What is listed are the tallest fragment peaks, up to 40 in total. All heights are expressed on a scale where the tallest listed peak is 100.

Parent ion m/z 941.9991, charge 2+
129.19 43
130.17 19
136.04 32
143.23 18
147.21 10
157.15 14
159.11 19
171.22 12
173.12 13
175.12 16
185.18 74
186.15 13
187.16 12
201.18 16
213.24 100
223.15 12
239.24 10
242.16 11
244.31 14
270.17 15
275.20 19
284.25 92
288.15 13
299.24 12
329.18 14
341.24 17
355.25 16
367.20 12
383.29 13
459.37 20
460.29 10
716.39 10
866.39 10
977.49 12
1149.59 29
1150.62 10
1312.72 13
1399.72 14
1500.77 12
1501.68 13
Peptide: VIAVTSYGDDFQQAIKK
Confidence: high, 99%
Modified residues: none; Calculated mass: 1881.9836 Da; Precursor mass error: +0.0 ppm; Source protein: Phosphoribosylamine--glycine ligase (purD, A0ABY0LBZ9); Order not fixed by the main ion series: V1-I2, G8-D9, D10-Q13, A14-I15
Peak annotations:
129.19 y1-H2O
136.04 imm(Y)
147.21 y1
185.18 a2
213.24 b2
275.20 y2
284.25 b3
355.25 a4
383.29 b4
459.37 y4
716.39 b7-H2O
977.49 y8
1149.59 y10
1312.72 y11
1399.72 y12
1500.77 y13
1501.68 y13 13C

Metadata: Sample organism: Flavobacterium sp. 316. The sample: strain: DSM2064 (UW101); treatment: phosphate deplete; dose: 50 µM KH2PO4; medium: Minimal A medium with glucose. Protein digestion was performed with trypsin. Analysis was carried out on Orbitrap Fusion ETD. Expect fragment mass errors of up to 0.5 m/z.